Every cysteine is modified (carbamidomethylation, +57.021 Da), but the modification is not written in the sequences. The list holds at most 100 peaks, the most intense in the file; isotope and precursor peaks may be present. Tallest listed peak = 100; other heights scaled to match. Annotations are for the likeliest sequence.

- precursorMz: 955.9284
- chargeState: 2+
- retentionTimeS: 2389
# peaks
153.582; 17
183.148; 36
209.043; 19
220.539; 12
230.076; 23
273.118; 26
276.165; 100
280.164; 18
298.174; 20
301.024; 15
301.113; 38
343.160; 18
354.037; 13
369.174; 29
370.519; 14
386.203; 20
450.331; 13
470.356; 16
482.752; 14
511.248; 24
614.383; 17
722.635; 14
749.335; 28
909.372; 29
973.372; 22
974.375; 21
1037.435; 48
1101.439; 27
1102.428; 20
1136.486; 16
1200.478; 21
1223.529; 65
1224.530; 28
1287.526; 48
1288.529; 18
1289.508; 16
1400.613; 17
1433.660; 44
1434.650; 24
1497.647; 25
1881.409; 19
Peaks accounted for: internal GGD 230.08 | y2 276.17 | internal PIS-H2O 280.16 | internal PIS 298.17 | internal GGDA 301.11 | b4 343.16 | b6 511.25 | y13++ 749.34 | y8-CH4SO 909.37 | y8 973.37 | y8 13C 974.38 | y9 1101.44 | y10 1200.48 | y11-CH4SO 1223.53 | y11-CH4SO 13C 1224.53 | y11 1287.53 | y11 13C 1288.53 | y12 1400.61 | y13-CH4SO 1433.66 | y13 1497.65
Top candidate: IGGDAPISVQSM[Oxidation]CSTDTR
Assignment confidence: very likely, 90%
Formula: C75H127N23O31S2; Mass error: -4.6 ppm; Matched intensity: 60%; Cleavages seen: 8 of 17; Source protein: 4-hydroxy-3-methylbut-2-en-1-yl diphosphate synthase (flavodoxin) (ispG, A0A0K2G879); Taxon: Nitrospira moscoviensis; Measured neutral mass: 1909.842 Da; Residues the ladder does not order: I1-D4, S11-D16, T17-R18

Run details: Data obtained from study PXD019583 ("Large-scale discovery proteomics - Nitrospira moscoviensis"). Sample origin: Nitrospira moscoviensis. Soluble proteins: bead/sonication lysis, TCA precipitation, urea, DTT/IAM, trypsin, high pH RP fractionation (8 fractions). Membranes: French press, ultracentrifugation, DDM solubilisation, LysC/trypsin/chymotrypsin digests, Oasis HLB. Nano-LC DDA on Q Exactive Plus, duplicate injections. Experimental condition: run type: fraction series; strain: M-1; genome: NZ_CP011801.1; material: cells; medium: NOB mineral salts medium with nitrite; setting: membrane bioreactor, steady state; extract: soluble protein fraction, high pH reversed-phase fractionated; fraction: high pH fraction 3. Protein cleavage by trypsin.